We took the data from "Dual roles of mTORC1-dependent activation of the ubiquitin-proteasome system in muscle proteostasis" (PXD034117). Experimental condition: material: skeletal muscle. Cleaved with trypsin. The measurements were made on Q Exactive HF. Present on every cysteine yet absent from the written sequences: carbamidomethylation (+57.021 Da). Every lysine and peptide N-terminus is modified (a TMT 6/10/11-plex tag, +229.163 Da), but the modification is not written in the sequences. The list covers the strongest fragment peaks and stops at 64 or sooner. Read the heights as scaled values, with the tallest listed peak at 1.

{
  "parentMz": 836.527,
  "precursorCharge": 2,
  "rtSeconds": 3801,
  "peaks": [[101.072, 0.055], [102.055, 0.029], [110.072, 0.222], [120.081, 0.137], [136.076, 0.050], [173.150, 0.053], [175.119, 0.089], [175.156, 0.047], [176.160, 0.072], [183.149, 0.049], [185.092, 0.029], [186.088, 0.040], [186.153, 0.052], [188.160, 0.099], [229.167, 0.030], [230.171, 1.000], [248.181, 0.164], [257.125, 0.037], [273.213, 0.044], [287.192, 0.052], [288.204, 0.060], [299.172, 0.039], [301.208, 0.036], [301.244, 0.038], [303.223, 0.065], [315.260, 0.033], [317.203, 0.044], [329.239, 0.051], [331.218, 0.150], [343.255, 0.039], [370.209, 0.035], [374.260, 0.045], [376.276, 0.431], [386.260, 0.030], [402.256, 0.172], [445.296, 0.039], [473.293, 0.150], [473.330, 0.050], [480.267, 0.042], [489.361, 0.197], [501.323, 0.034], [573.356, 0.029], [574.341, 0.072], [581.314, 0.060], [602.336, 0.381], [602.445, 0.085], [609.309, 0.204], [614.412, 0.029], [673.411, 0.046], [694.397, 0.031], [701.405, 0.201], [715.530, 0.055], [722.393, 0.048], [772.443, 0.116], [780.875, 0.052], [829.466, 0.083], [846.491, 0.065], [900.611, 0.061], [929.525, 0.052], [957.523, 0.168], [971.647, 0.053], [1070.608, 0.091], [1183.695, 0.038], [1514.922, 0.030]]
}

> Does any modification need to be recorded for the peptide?
No reportable modification.

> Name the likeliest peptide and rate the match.
TAAEVAGQLIIK (prob. 99%)

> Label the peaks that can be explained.
ion	m/z
y1	376.276
y2	489.361
y3	602.445
y4	715.530
y6	900.611
y7	971.647
b1	331.218
b2	402.256
b3	473.293
b4	602.336
b5	701.405
b6	772.443
b7	829.466
b8	957.523
b9	1070.608
b10	1183.695
a1	303.223
a2	374.260
a3	445.296
a4	574.341
a5	673.411
a8	929.525
int. GQ	186.088
int. AGQ	257.125
int. GQL	299.172
int. AGQL	370.209
imm(Q)	101.072
imm(E)	102.055
cleaved tag	230.171

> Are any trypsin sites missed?
No missed sites.

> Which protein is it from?
Transferrin receptor protein 1 (Tfrc, Q62351), residues 592 to 603.

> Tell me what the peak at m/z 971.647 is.
The ion observed at m/z 971.647 is y7. It represents the last 7 residues (AGQLIIK), charge 1+.

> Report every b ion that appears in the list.
b1, b2, b3, b4, b5, b6, b7, b8, b9 and b10.